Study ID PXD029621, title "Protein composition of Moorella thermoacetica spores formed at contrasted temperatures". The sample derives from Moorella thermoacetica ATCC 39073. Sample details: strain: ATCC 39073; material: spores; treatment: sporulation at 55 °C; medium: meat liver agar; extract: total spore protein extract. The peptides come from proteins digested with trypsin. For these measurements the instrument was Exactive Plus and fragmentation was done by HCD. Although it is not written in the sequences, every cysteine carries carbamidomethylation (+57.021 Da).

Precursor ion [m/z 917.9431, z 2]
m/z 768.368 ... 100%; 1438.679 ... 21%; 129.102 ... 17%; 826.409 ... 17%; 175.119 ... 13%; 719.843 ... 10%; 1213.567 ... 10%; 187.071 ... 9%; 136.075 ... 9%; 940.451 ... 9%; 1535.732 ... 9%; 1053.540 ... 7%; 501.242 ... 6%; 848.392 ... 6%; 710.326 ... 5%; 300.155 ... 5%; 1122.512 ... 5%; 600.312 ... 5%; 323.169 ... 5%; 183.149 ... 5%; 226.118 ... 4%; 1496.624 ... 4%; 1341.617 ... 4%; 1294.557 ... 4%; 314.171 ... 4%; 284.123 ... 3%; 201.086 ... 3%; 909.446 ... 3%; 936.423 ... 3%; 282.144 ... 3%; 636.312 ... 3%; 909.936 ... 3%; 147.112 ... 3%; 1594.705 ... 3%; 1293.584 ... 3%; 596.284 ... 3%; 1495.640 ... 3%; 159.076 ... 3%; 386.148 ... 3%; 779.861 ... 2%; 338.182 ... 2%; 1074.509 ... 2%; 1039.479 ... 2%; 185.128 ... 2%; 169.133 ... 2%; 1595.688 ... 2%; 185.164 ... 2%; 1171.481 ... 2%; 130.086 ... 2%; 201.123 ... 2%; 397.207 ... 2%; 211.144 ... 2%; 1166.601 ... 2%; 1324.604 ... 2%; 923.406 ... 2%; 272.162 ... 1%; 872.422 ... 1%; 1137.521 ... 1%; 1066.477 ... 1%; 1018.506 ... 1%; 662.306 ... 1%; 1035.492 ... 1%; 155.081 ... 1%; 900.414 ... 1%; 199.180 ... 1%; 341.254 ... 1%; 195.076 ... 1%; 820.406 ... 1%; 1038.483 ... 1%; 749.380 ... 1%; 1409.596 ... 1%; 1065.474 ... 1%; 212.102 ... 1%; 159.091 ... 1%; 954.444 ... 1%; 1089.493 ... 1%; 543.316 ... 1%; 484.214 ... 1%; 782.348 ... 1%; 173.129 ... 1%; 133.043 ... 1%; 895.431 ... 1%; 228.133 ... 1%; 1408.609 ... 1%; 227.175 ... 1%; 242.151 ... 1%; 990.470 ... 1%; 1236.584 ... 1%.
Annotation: C(cam) immonium (133.043), Y immonium (136.075), a2 (159.076), y1 (175.119), internal LP-CO (183.149), b2 (187.071), internal LP (211.144), internal NP (212.102), internal PQ (226.118), internal LN (228.133), a3 (272.162), b3-H2O (282.144), b3 (300.155), internal PPQ (323.169), y2 (338.182), internal PQC (386.148), b4 (397.207), y3-NH3 (484.214), y3 (501.242), internal PPQCL (596.284), y4 (600.312), y10-H2O^2+ (662.306), internal PPQCLN (710.326), y11^2+ (719.843), y12^2+ (768.368), b7 (782.348), y6 (826.409), b8 (895.431), y7 (940.451), y8 (1053.540), b10-NH3 (1089.493), y9 (1213.567), y10-NH3 (1324.604), y10 (1341.617), y11 (1438.679), y12 (1535.732)
ID: GELPPQCLNPEVYYR
Conf.: 99%
Modifications: only the fixed ones
Error: -0.2 ppm
Explained intensity: 69%
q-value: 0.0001
Observed mass: 1833.872 Da
Residues the ladder does not order: G1-E2, P10-E11